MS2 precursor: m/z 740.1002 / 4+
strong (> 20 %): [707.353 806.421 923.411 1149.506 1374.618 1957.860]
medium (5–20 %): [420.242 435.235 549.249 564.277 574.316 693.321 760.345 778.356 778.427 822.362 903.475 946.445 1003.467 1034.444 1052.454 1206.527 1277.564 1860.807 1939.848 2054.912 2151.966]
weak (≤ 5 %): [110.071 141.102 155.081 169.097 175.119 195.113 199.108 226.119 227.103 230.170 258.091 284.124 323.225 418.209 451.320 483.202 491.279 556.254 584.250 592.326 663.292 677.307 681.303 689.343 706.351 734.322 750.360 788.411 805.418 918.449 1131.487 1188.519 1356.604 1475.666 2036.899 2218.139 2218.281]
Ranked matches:
1. [+304.2071]-DATDVPPPPC[+57.0215]QTPAGPETEEEPYR (prob. 0.99)
Modifications: a TMTpro tag on the N-terminus and carbamidomethylation on C10; Molecular formula: C121[13C]7H194N30[15N]2O46S; Intensity explained: 86%; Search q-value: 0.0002; Residues the ladder does not order: P9-Q11, P22-Y23
Annotated peaks: 141.102 internal PA-CO; 155.081 internal GP; 169.097 internal PA; 175.119 y1; 195.113 internal PP; 199.108 internal TP; 226.119 internal PAG; 227.103 internal PE; 258.091 internal PC[+57.0215]; 284.124 internal GPE; 418.209 y3-NH3; 420.242 b1; 435.235 y3; 483.202 internal PPC[+57.0215]Q; 491.279 b2; 549.249 internal PPPPC[+57.0215]; 564.277 y4; 574.316 b3-H2O; 584.250 internal PPC[+57.0215]QT; 592.326 b3; 677.307 internal PPPPC[+57.0215]Q; 681.303 internal PPPC[+57.0215]QT; 689.343 b4-H2O; 693.321 y5; 707.353 b4; 778.427 a5; 788.411 b5-H2O; 806.421 b5; 822.362 y6; 903.475 b6; 923.411 y7; 1034.444 y8-H2O; 1052.454 y8; 1131.487 y9-H2O; 1149.506 y9; 1188.519 y10-H2O; 1206.527 y10; 1277.564 y11; 1356.604 y12-H2O; 1374.618 y12; 1475.666 y13; 1860.807 y16; 1939.848 y17-H2O; 1957.860 y17; 2036.899 y18-H2O; 2054.912 y18; 2151.966 y19

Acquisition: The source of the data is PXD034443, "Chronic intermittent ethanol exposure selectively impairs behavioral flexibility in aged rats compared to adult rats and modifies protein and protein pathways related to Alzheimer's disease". Taxonomy: Rattus norvegicus. Sample details: material: hippocampus; time: aged (70 weeks old at start); tmt mix: ethanol gavage and water gavage rats; fraction: 1. Proteolytic enzyme: trypsin. Instrument = Q Exactive HF.